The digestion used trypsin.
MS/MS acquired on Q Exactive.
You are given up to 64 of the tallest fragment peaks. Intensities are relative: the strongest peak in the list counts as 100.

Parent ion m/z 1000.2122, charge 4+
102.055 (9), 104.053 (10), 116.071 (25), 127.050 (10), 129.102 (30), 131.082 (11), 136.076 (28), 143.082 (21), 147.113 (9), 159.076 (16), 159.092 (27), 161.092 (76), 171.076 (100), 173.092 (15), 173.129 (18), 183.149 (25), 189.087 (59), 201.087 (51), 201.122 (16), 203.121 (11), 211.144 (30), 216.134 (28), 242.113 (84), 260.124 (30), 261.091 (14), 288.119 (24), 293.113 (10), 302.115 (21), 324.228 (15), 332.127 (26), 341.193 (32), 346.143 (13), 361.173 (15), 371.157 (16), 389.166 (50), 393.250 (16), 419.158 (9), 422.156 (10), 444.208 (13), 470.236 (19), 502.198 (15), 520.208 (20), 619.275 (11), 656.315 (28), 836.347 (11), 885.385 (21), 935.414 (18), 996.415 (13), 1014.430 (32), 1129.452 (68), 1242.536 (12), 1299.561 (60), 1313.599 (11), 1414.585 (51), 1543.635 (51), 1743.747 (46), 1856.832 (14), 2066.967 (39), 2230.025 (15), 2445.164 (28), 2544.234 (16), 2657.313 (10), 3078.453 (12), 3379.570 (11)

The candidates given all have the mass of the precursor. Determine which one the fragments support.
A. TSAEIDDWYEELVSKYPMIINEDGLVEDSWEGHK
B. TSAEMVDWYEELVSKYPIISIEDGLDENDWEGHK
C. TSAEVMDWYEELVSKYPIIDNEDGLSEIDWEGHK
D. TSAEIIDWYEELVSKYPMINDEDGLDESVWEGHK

Best fit: B

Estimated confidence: 99%
What each peak is:
- 147.113: y(1)
- 341.193: y(3)
- 470.236: y(4)
- 656.315: y(5)
- 885.385: y(7)
- 1014.430: y(8)
- 1129.452: y(9)
- 1242.536: y(10)
- 1299.561: y(11)
- 1414.585: y(12)
- 1543.635: y(13)
- 1743.747: y(15)
- 1856.832: y(16)
- 2066.967: y(18)
- 2230.025: y(19)
- 2445.164: y(21)
- 2544.234: y(22)
- 2657.313: y(23)
- 3078.453: y(26)
- 3379.570: y(28)
- 189.087: b(2)
- 260.124: b(3)
- 389.166: b(4)
- 520.208: b(5)
- 619.275: b(6)
- 129.102: y(1)-H2O
- 996.415: y(8)-H2O
- 171.076: b(2)-H2O
- 242.113: b(3)-H2O
- 371.157: b(4)-H2O
- 502.198: b(5)-H2O
- 161.092: a(2)
- 361.173: a(4)
- 131.082: int(SA-CO)
- 159.076: int(SA)
- 173.092: int(AE-CO)
- 173.129: int(IS-CO)
- 183.149: int(PI-CO)
- 201.087: int(AE)
- 201.122: int(IS)
- 211.144: int(PI)
- 216.134: int(SK)
- 261.091: int(EM)
- 288.119: int(SAE)
- 293.113: int(YE)
- 302.115: int(DW)
- 324.228: int(PII)
- 332.127: int(AEM)
- 346.143: int(MVD)
- 419.158: int(SAEM)
- 422.156: int(YEE)
- 102.055: imm. E
- 104.053: imm. M
- 136.076: imm. Y
- 159.092: imm. W